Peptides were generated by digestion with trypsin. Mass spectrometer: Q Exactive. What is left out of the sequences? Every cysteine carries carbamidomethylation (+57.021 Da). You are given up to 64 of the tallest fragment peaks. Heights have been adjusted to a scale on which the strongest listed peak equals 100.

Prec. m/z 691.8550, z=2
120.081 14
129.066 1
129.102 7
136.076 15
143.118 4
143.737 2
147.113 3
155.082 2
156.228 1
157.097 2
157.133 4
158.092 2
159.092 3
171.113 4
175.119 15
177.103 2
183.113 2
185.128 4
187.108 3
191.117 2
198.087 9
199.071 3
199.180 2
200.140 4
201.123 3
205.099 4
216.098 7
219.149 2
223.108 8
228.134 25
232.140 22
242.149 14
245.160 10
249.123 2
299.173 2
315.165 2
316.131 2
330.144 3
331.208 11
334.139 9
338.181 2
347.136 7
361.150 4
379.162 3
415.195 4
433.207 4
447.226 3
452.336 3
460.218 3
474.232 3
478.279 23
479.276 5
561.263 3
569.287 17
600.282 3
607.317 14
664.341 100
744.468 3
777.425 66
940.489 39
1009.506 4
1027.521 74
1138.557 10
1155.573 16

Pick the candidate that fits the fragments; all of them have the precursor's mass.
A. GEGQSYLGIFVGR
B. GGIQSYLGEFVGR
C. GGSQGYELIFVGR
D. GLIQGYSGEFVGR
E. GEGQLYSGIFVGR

It's B: GGIQSYLGEFVGR. How many b and y ions match? 4 for A, 11 for B, 5 for C, 7 for D and 4 for E.

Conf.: near certain, 99%
Fragment matches:
m/z 120.08: imm. F
m/z 129.10: internal-VG-CO
m/z 136.08: imm. Y
m/z 143.12: internal-GI-CO
m/z 157.10: internal-VG
m/z 158.09: y1-NH3
m/z 171.11: internal-GI
m/z 175.12: y1
m/z 198.09: internal-QS-H2O
m/z 200.14: a3
m/z 216.10: internal-QS
m/z 228.13: b3
m/z 232.14: y2
m/z 242.15: internal-IQ
m/z 299.17: internal-GIQ
m/z 316.13: internal-GEF-H2O
m/z 331.21: y3
m/z 334.14: internal-GEF
m/z 338.18: b4-H2O
m/z 361.15: internal-QSY-H2O
m/z 379.16: internal-QSY
m/z 433.21: internal-GEFV
m/z 447.23: internal-LGEF
m/z 478.28: y4
m/z 479.28: y4 iso1
m/z 569.29: y10-H2O(2+)
m/z 607.32: y5
m/z 664.34: y6
m/z 777.43: y7
m/z 940.49: y8
m/z 1009.51: y9-H2O
m/z 1027.52: y9
m/z 1138.56: y10-NH3
m/z 1155.57: y10